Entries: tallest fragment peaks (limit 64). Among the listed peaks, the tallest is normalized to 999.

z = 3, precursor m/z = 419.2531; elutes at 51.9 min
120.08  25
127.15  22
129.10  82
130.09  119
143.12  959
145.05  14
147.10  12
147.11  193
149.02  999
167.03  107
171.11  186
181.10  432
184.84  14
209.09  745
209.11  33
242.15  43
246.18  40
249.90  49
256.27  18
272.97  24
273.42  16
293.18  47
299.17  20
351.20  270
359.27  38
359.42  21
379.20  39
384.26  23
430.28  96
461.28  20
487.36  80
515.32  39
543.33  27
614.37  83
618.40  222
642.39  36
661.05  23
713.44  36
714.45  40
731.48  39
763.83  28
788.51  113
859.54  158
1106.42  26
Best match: EPGIAGLMKIVK
Certainty: confident
Mods: none
Precursor error: +0.4 ppm
Matched intensity: 37%
Explained peaks:
120.08  25 (unknown)
127.15  22 (unknown)
129.10  82 (y_1-18)
130.09  119 (y_1-17)
143.12  959 (unknown)
145.05  14 (unknown)
147.10  12 (unknown)
147.11  193 (y_1)
149.02  999 (unknown)
167.03  107 (unknown)
171.11  186 (unknown)
181.10  432 (unknown)
184.84  14 (unknown)
209.09  745 (b_2-18)
209.11  33 (unknown)
242.15  43 (GIA internal)
246.18  40 (y_2)
249.90  49 (unknown)
256.27  18 (unknown)
272.97  24 (unknown)
273.42  16 (unknown)
293.18  47 (unknown)
299.17  20 (GIAG internal)
351.20  270 (unknown)
359.27  38 (y_3)
359.42  21 (unknown)
379.20  39 (b_4-18)
384.26  23 (unknown)
430.28  96 (y_8^2)
461.28  20 (unknown)
487.36  80 (y_4)
515.32  39 (y_10^2)
543.33  27 (unknown)
614.37  83 (unknown)
618.40  222 (y_5)
642.39  36 (unknown)
661.05  23 (unknown)
713.44  36 (unknown)
714.45  40 (unknown)
731.48  39 (y_6)
763.83  28 (unknown)
788.51  113 (y_7)
859.54  158 (y_8)
1106.42  26 (unknown)

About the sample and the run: The sample analysed here came from Homo sapiens. The digesting enzyme was trypsin. Fragmentation mode: HCD.